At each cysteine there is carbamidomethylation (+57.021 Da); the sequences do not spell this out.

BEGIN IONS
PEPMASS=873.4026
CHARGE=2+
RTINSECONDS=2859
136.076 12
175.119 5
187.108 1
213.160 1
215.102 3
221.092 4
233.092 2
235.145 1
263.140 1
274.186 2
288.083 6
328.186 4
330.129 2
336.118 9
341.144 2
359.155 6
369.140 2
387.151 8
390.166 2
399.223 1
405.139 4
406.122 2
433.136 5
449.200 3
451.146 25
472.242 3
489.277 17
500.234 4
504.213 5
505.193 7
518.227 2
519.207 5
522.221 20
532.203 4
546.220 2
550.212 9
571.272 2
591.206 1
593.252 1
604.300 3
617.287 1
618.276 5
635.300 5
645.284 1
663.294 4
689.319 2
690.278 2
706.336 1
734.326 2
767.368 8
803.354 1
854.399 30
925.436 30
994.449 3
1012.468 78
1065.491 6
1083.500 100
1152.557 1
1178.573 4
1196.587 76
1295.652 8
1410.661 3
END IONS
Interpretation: YGDDVLASASYDNTVR
How sure: 99%
Modified residues: none; Chemical formula: C74H112N20O29; Precursor mass error: +0.1 ppm; Intensity explained: 88%; Backbone bonds with an ion: 13 of 15; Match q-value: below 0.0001; Protein: Probable cytosolic iron-sulfur protein assembly protein 1 (CIA1, A0A8S8ZK67); Position in protein: 245-260; Taxon: Sordaria macrospora; Observed mass: 1744.791 Da; Order taken from the database: Y1-G2, N13-T14
Explained peaks:
136.076,Imm-Y
175.119,y1
187.108,int. DV-CO
213.160,int. VL
215.102,int. DV
221.092,b2
274.186,y2
288.083,int. GDD
328.186,int. DVL
330.129,int. DDV
336.118,b3
387.151,int. GDDV
399.223,int. DVLA
433.136,b4-H2O
451.146,b4
489.277,y4
522.221,a5
532.203,b5-H2O
550.212,b5
604.300,y5
635.300,a6
645.284,b6-H2O
663.294,b6
706.336,a7
734.326,b7
767.368,y6
803.354,b8-H2O
854.399,y7
925.436,y8
994.449,y9-H2O
1012.468,y9
1065.491,y10-H2O
1083.500,y10
1178.573,y11-H2O
1196.587,y11
1295.652,y12

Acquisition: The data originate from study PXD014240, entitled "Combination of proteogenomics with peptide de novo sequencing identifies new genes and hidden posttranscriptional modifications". Material from Sordaria macrospora was analysed. Sample details: strain: R19027 (wild type); genotype: wild type; genome: PRJNA391581; material: mycelium; time: 7 days; medium: BMM liquid medium; method: trypsin digestion, pH 8. Digestion enzyme: trypsin.